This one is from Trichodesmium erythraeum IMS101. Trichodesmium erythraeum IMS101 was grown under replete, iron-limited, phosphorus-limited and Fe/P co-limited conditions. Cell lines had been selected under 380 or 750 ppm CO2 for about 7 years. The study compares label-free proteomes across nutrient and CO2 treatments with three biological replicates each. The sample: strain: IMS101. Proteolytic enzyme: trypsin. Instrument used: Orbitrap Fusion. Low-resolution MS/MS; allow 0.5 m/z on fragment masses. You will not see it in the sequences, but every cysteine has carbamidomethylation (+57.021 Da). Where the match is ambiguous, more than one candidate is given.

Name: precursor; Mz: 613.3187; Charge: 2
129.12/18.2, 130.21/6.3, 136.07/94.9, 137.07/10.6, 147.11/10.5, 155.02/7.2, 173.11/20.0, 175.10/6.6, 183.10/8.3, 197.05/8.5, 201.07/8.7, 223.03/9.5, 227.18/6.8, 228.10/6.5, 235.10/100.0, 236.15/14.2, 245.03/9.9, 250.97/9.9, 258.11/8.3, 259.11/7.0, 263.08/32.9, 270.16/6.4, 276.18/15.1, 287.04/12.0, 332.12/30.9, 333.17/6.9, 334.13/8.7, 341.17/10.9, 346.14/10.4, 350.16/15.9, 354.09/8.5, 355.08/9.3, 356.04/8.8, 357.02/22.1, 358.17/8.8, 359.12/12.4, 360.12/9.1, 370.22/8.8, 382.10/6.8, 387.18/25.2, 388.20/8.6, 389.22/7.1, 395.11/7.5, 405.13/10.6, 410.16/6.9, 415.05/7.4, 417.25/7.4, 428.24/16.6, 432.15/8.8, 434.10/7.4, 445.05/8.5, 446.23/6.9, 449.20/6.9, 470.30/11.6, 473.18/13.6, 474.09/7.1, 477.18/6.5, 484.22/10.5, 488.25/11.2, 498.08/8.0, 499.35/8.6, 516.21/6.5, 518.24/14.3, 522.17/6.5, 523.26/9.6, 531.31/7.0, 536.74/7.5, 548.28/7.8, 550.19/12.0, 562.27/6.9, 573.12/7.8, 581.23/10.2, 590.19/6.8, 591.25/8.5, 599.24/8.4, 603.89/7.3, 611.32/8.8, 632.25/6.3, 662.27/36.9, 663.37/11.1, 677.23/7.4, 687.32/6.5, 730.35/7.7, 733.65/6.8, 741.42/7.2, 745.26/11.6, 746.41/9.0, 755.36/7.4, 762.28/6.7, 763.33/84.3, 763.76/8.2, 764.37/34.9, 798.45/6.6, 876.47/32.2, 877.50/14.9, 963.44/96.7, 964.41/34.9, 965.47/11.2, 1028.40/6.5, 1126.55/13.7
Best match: VYSITGSIEEK [firm]
Formula: C54H88N12O20; Cleavages seen: 9 of 10; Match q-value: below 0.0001; Taxon: Trichodesmium erythraeum; Neutral mass: 1224.623 Da
Matched peaks: 129.12 y1-H2O; 136.07 immonium Y; 147.11 y1; 235.10 a2; 245.03 b2-H2O; 258.11 y2-H2O; 263.08 b2; 276.18 y2; 332.12 b3-H2O or y6 2+; 350.16 b3; 387.18 y3-H2O; 388.20 y3-H2O isotope; 405.13 y3; 518.24 y4; 662.27 y6; 663.37 y6 isotope; 763.33 y7; 876.47 y8; 877.50 y8 isotope; 963.44 y9; 964.41 y9 isotope; 1126.55 y10